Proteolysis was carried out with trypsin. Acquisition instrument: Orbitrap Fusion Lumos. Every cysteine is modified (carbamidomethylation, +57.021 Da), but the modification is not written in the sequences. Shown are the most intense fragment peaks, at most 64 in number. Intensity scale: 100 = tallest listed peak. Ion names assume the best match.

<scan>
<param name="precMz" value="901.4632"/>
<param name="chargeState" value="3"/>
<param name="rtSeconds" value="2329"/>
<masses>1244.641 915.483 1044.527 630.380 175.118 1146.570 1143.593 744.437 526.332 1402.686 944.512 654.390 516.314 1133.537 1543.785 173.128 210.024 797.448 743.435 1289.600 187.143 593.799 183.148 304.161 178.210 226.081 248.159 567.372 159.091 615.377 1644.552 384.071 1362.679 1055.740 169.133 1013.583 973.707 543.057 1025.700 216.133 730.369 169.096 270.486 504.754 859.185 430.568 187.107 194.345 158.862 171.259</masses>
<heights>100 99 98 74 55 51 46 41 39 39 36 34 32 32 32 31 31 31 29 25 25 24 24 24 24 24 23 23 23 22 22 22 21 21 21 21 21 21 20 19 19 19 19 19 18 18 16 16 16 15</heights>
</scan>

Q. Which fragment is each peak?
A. y1 +R at 175.118 | y2 +E at 304.161 | y4 +LV at 516.314 | y5 +V at 615.377 | y6 +Q at 743.435 | y8 +GD at 915.483 | y9 +E at 1044.527 | y10 +V at 1143.593 | y11 +T at 1244.641 | b5 at 526.332 | b6 +Q at 654.390 | b7 +E[+14.0157] at 797.448 | b8 +F at 944.512 | b10 +SD at 1146.570 | b2-NH3 at 169.096

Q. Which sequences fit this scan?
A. KGQLVQE[+14.0157]FSDVNVTVEGDQVLVER [90%]

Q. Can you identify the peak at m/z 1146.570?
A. m/z 1146.570 is assigned as b10, that is, the first 10 residues (KGQLVQEFSD), charge 1+.

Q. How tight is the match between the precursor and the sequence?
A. The theoretical value, m/z 901.4714, yields a relative error of -9.1 ppm.

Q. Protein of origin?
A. Large ribosomal subunit protein uL6 (rplF, A5FN06), residues 30 to 53.